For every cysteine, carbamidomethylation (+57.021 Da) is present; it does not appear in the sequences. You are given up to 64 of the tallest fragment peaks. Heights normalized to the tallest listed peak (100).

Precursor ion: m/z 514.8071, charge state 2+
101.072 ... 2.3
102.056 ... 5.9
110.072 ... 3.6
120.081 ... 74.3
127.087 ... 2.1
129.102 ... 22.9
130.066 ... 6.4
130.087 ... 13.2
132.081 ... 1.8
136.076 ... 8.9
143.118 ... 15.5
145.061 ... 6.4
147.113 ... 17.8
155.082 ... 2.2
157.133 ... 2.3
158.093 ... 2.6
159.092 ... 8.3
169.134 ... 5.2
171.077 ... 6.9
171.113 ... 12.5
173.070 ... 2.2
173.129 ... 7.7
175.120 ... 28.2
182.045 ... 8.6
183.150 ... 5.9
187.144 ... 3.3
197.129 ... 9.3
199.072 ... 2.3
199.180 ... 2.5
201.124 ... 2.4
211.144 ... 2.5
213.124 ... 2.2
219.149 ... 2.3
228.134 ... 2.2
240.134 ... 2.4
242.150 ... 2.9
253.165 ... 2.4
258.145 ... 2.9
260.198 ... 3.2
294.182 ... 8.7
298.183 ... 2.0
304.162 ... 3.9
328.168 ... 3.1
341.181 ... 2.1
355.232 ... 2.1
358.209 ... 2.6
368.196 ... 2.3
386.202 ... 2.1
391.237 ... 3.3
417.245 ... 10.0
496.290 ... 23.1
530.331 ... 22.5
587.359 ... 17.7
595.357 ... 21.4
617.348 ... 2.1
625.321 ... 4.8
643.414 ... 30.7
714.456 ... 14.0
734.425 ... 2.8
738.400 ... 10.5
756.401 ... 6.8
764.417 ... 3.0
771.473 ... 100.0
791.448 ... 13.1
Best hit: SGLGALLLER
Match probability: 0.99
Close rivals: none
Monoisotopic mass: 1027.6026 Da; Precursor mass error: -2.9 ppm; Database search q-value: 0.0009; Protein match: Tubulin alpha chain (TB927.1.2340, Q4GYY5); Location: 147-156; Stretches of unproven order: S1-G2
Explained peaks:
Imm-E 102.056
b2 145.061
y1-NH3 158.093
y1 175.120
internal-GLG 228.134
b3-H2O 240.134
internal-LGA 242.150
b3 258.145
y2 304.162
internal-LGAL 355.232
a5 358.209
b5-H2O 368.196
b5 386.202
y3 417.245
y4 530.331
y5 643.414
y6 714.456
y7 771.473

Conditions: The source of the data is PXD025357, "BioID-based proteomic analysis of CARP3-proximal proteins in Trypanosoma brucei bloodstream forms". Sample: Trypanosoma brucei. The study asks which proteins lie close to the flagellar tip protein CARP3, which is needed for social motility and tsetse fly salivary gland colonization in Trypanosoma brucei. BioID streptavidin enrichment; short SDS-PAGE single band, reduction, alkylation, in-gel trypsin digest; nanoLC C18 108 min gradient on Q Exactive, positive mode, top-12 data-dependent HCD. Sample conditions: material: cells; time: bloodstream form. Enzyme: trypsin. The instrument was Q Exactive. Peaks come from MaxQuant's processed lists, in which most multiply charged fragments are given as 1+.